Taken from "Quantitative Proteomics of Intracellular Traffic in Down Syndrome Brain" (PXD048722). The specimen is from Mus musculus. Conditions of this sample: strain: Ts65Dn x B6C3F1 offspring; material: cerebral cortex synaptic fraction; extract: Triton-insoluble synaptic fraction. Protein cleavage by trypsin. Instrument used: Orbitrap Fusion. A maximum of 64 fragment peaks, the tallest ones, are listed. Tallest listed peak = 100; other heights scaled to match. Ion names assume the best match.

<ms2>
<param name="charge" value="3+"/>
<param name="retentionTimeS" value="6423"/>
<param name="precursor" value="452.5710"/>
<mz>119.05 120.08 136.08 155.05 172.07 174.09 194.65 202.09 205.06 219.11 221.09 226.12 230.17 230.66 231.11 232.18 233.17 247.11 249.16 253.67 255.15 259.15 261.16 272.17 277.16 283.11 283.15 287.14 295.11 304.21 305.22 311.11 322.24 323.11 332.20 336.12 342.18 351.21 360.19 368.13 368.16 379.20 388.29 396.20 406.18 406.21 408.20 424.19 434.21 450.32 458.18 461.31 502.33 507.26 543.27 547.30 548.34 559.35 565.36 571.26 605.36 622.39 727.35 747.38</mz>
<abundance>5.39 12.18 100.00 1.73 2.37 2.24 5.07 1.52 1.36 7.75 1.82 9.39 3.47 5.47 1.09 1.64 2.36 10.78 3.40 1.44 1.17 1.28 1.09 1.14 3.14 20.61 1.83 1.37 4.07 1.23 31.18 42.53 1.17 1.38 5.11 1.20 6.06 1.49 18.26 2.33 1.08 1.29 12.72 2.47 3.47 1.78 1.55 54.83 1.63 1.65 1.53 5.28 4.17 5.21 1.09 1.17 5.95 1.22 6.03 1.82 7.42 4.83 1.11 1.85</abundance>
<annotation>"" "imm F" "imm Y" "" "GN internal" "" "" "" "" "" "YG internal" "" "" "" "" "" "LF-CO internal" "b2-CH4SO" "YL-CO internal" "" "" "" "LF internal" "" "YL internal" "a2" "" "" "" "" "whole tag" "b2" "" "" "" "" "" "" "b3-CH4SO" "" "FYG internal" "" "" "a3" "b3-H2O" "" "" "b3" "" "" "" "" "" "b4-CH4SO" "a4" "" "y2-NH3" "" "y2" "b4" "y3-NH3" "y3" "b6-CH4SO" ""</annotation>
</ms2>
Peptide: M[+15.9949]YLFYGNK[+304.2071] (firm)
Modified residues: oxidation on M1 and a TMTpro tag on K8
Formula: C58[13C]7H95N11[15N]2O16S
Theoretical neutral mass: 1354.6916 Da
Error: -0.3 ppm
Intensity explained: 75%
From protein: AP-2 complex subunit alpha-1 (Ap2a1, P17426)
Location: 776-783
Taxon: Mus musculus